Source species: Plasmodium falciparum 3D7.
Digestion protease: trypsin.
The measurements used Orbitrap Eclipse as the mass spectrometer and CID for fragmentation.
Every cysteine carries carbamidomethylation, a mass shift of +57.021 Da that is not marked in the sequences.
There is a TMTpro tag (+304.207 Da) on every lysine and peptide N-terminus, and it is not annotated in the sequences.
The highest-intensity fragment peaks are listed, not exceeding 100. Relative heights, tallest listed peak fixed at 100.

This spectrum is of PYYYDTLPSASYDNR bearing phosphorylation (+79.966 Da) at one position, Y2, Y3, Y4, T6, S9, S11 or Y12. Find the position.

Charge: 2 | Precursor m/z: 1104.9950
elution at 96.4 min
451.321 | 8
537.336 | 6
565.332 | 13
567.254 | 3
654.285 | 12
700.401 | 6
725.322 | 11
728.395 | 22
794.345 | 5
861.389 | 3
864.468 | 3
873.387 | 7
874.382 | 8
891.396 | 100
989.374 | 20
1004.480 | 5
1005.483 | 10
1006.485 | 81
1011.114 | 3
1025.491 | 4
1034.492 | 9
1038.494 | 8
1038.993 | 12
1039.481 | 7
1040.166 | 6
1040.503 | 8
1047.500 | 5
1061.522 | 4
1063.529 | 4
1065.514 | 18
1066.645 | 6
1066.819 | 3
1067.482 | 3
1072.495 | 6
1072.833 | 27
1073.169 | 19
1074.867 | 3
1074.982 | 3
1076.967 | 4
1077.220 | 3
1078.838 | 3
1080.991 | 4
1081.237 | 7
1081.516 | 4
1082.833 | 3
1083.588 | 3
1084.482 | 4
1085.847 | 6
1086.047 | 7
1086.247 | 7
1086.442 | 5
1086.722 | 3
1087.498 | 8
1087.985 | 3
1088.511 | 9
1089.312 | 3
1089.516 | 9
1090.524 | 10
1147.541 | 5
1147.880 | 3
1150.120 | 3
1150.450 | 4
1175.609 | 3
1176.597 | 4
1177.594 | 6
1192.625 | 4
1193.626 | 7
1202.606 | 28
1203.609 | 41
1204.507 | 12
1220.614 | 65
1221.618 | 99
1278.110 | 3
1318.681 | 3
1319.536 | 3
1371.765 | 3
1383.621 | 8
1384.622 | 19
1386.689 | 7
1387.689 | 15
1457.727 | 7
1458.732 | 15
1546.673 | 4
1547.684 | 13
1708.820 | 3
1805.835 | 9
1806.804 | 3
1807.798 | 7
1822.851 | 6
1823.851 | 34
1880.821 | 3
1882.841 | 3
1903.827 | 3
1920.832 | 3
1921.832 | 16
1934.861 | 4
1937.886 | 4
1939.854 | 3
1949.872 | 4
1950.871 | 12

The site that agrees with y5 at 654.285 and y6 at 725.322 is S9 and not S11. S9 fits y8 at 989.374 and b7 at 1220.614; the alternative, T6, fails to. S9 accounts for y4 at 567.254, y5 at 654.285 and y6 at 725.322, which Y12 cannot do. Site: S9. Peptide: PYYYDTLPS[Phospho]ASYDNR.

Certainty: confident, 99%
Peak assignments:
y8-H3PO4 891.396
b5 1006.485
b7 1220.614
b7-H2O M+1 1203.609
b7-H2O 1202.606
b3 728.395
y8 989.374
b2 565.332
y5 654.285
y6 725.322
b6-H2O M+1 1090.524
b6-H2O 1089.516
y12-H3PO4 1383.621
b9-H3PO4 1386.689
b10-H3PO4 1457.727
a7 M+1 1193.626
a2 537.336
a3 700.401
b13-H3PO4 1822.851
y7-H3PO4 794.345
y9-H3PO4 1004.480
a7 1192.625
y13-H3PO4 1546.673
y4 567.254
b13 1920.832